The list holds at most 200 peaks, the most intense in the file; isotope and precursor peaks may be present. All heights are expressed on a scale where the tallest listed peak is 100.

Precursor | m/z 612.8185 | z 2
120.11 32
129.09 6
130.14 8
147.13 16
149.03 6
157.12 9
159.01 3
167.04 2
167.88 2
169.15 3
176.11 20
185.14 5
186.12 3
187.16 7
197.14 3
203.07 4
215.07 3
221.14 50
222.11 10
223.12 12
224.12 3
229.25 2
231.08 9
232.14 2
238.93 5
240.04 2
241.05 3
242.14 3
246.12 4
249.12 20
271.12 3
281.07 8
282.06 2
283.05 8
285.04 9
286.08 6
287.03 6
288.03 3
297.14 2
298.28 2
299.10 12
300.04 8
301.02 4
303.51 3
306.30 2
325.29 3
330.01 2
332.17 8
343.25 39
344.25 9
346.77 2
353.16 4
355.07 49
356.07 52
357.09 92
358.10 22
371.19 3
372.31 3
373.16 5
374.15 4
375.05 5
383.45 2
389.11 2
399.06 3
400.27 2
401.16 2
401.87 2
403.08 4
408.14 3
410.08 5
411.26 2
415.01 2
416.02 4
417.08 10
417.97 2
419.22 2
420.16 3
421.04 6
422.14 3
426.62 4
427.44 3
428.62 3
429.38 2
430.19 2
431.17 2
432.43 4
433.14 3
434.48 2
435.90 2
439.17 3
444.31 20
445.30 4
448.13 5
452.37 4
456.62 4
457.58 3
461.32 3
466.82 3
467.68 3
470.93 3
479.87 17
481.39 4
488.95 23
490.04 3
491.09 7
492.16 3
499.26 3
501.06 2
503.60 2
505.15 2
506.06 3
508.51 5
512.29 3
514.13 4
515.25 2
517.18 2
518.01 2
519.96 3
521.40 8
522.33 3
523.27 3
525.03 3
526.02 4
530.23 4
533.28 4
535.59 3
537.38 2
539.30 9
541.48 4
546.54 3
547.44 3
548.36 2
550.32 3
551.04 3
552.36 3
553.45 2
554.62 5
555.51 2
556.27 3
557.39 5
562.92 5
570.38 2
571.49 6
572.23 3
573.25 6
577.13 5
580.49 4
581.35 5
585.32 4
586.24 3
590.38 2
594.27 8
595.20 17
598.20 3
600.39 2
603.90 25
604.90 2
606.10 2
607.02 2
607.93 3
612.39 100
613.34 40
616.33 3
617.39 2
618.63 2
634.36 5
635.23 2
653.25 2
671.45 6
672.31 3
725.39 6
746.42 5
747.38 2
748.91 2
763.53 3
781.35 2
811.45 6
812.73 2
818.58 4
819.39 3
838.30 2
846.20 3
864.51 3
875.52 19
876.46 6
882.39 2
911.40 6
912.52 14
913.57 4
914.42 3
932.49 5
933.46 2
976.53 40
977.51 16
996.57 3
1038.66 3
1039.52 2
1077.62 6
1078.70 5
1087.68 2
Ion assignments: [(147.13, "y1+"), (246.12, "y2+"), (343.25, "y3+"), (444.31, "y4+"), (557.39, "y5+"), (671.45, "y6+"), (875.52, "y8+"), (976.53, "y9+"), (488.95, "y9++"), (1077.62, "y10+"), (249.12, "b2+"), (781.35, "b7+"), (882.39, "b8+"), (130.14, "y1-NH3+"), (479.87, "y9-H2O++"), (231.08, "b2-H2O+"), (332.17, "b3-H2O+"), (221.14, "a2+"), (539.30, "y10++ or y5-H2O+"), (603.90, "p-H2O++"), (445.30, "y4+ isotope"), (672.31, "y6+ isotope"), (876.46, "y8+ isotope"), (977.51, "y9+ isotope"), (1078.70, "y10+ isotope")]
Peptide: FTTGM[Oxidation]NITPVK
P(correct): 99%
PTMs: oxidation on M5
Theoretical neutral mass: 1223.6220 Da
Precursor mass error: +0.4 ppm
Neutral mass: 1223.622 Da
Peptide ends: one end was not made by the enzyme
Residues whose order the peaks leave open: G4-M5

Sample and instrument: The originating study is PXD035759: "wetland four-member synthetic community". Sample conditions: organism: Ruminiclostridium cellulolyticum + Desulfovibrio vulgaris + Methanospirillum hungatei + Methanosaeta concilii; strain: H10 + Hildenborough + JF-1 + GP6; material: cells (quad-culture cell pellet); medium: modified VM medium with 10 g/L cellulose. The proteins underwent trypsin digestion. Precursors were fragmented using HCD; instrument: LTQ Orbitrap Elite. The fragment scans are low resolution (about ±0.5 m/z).